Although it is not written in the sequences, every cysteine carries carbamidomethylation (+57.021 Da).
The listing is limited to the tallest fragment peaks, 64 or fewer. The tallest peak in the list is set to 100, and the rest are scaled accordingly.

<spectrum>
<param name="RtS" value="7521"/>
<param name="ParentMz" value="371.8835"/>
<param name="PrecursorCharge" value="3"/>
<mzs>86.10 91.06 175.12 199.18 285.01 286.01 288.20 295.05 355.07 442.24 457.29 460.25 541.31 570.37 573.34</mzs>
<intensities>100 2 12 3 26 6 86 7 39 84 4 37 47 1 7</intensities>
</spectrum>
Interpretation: RLGDVLGDIR
Confidence: very strong
Error: -1.4 ppm
Explained intensity: 81%
Bonds covered: 5 of 9
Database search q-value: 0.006
Protein: Acetyltransferase component of pyruvate dehydrogenase complex (aceF, Q88QZ6)
Order not fixed by the main ion series: R1-D4, G7-D8
Fragment matches: immonium L/I at 86.10, y1 at 175.12, y2 at 288.20, b4 at 442.24, y4 at 460.25, b5 at 541.31, y5 at 573.34

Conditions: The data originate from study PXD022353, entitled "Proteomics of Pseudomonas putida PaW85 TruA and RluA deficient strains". Derived from Pseudomonas putida KT2440. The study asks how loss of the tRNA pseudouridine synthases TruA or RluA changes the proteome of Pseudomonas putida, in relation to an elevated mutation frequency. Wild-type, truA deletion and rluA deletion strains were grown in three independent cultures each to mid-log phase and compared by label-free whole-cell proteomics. The sample: strain: PaW85 (KT2440 isogenic); material: whole cells; genotype: truA deletion; medium: M9 glucose + casamino acids; time: mid-log phase. Protein digestion was performed with trypsin. Acquired on LTQ Orbitrap XL.